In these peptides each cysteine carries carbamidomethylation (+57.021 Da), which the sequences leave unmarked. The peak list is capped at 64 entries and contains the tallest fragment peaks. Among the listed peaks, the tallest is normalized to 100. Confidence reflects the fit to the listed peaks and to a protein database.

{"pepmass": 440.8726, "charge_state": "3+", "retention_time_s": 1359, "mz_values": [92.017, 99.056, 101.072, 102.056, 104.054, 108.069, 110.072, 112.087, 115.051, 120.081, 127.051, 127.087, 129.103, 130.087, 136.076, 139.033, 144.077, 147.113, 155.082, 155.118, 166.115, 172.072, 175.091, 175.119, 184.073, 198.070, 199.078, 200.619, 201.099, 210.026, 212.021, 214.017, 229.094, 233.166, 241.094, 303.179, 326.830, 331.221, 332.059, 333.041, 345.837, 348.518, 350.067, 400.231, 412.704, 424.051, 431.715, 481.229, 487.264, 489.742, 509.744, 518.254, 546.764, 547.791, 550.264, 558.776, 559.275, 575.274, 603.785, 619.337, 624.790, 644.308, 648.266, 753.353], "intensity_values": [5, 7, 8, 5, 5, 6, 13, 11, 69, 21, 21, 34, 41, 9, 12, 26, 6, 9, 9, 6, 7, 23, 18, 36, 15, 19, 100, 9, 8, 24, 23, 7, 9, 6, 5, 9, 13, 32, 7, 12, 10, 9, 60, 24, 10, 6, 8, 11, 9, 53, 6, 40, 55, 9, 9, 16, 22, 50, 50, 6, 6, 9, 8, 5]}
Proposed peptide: GGGGGGPGYSQDRR (confident, 99%)
Modifications: none
Share of listed intensity explained: 47%
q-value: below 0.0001
Measured neutral mass: 1319.596 Da
Stretches of unproven order: P7-G8, Y9-D12
Assignments: 101.072 [immonium Q], 112.087 [immonium R-NH3], 115.051 [b2], 127.087 [int GP-CO], 136.076 [immonium Y], 144.077 [a3], 155.082 [int GP], 166.115 [y2++], 172.072 [b3], 175.119 [y1], 201.099 [a4], 229.094 [b4], 331.221 [y2], 412.704 [y6++], 481.229 [y8-NH3++], 489.742 [y8++], 509.744 [y9-NH3++], 518.254 [y9++], 546.764 [y10++], 575.274 [y11++], 603.785 [y12++], 644.308 [y5-NH3], 648.266 [int PGYSQD]

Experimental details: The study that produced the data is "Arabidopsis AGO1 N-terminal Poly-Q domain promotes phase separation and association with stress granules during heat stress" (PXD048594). Taxonomy: Arabidopsis thaliana. Experimental condition: material: seedlings, GFP immunoprecipitate. Protein cleavage by trypsin. Instrument: Q Exactive Plus.